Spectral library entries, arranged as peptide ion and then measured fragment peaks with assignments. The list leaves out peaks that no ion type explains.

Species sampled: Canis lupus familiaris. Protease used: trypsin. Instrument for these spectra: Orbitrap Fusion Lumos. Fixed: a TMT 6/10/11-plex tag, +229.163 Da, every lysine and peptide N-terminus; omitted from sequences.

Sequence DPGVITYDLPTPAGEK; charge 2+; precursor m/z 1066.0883
230.170	55 "cleaved tag"
254.150	15 "internal PGV"
345.197	97 "b1"
367.235	5 "internal PGVI"
376.276	30 "y1"
380.146	10 "internal TYD"
468.283	5 "internal PGVIT"
493.230	5 "internal ITYD"
499.272	22 "b3"
505.319	8 "y2"
553.264	4 "internal PTPAGE"
562.340	29 "y3"
570.345	39 "a4"
598.340	55 "b4"
633.380	4 "y4"
683.428	9 "a5"
711.424	34 "b5"
730.430	100 "y5"
794.459	7 "b6-H2O"
812.470	14 "b6"
831.478	11 "y6"
910.521	6 "y7-H2O"
928.530	77 "y7"
975.534	7 "b7"
1041.614	37 "y8"
1057.081	4 "precursor-H2O²⁺"
1072.559	6 "b8-H2O"
1090.563	80 "b8"
1156.641	16 "y9"
1203.648	20 "b9"
1319.713	11 "y10"
1420.751	12 "y11"
1786.966	6 "y15"
P(correct): 99%

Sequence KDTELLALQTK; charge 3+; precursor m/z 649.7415
101.071	2 "imm. Q"
157.134	4 "internal LA-CO"
185.128	2 "internal LA"
230.170	26 "cleaved tag"
242.150	2 "internal LQ"
294.191	2 "y3-H2O²⁺"
294.219	2 "b1²⁺"
376.276	27 "y1"
457.771	2 "b4-H2O²⁺"
459.312	3 "y2-H2O"
477.324	48 "y2"
514.310	2 "b5-H2O²⁺"
587.370	5 "y3-H2O"
587.425	3 "b1"
588.356	16 "y3-NH3"
605.383	39 "y3"
643.737	2 "precursor-H2O³⁺"
700.462	2 "y4-H2O"
702.455	38 "b2"
718.467	27 "y4"
772.475	2 "y5-NH3"
786.474	3 "b10²⁺"
789.504	30 "y5"
803.503	6 "b3"
902.585	8 "y6"
904.551	27 "a4"
932.547	93 "b4"
1015.668	5 "y7"
1017.636	44 "a5"
1045.631	100 "b5"
1130.720	21 "a6"
1144.711	3 "y8"
1158.715	89 "b6"
1229.752	71 "b7"
1245.768	3 "y9"
1342.840	13 "b8"
1470.902	4 "b9"
P(correct): 99%

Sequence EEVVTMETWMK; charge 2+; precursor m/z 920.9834
230.170	100 "cleaved tag"
331.218	16 "a1"
359.213	27 "b1"
376.276	50 "y1"
460.259	19 "a2"
488.256	84 "b2"
507.317	32 "y2"
559.329	27 "a3"
587.325	47 "b3"
686.392	35 "b4"
693.397	24 "y3"
769.431	21 "b5-H2O"
787.441	48 "b5"
794.447	25 "y4"
900.476	12 "b6-H2O"
918.487	17 "b6"
1047.522	20 "b7"
1054.532	21 "y6"
1130.554	14 "b8-H2O"
1148.573	15 "b8"
1155.575	22 "y7"
1254.648	16 "y8"
1353.714	17 "y9"
P(correct): 99%

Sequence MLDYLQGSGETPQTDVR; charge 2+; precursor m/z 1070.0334
175.119	28 "y1"
226.119	6 "internal PQ"
230.170	55 "cleaved tag"
257.160	7 "y2-NH3"
274.188	93 "y2"
333.216	18 "a1"
361.211	35 "b1"
392.181	4 "internal LDY"
442.194	9 "internal PQTD"
473.238	4 "y8²⁺"
474.295	11 "b2"
541.263	6 "internal PQTDV"
589.322	100 "b3"
698.349	8 "y6-NH3"
715.375	17 "y6"
724.392	12 "a4"
752.385	40 "b4"
816.422	15 "y7"
837.476	5 "a5"
865.470	19 "b5"
965.531	7 "a6"
993.528	15 "b6"
1002.483	7 "y9"
1050.550	5 "b7"
1061.026	4 "precursor-H2O²⁺"
1089.522	7 "y10"
1137.581	7 "b8"
1146.537	20 "y11"
1194.605	6 "b9"
1257.582	9 "y12-NH3"
1274.593	10 "y12"
1295.651	6 "a10"
1323.646	16 "b10"
1387.675	11 "y13"
1424.690	7 "b11"
1550.745	25 "y14"
1665.770	9 "y15"
1778.862	8 "y16"
1865.868	4 "b15"
P(correct): 99%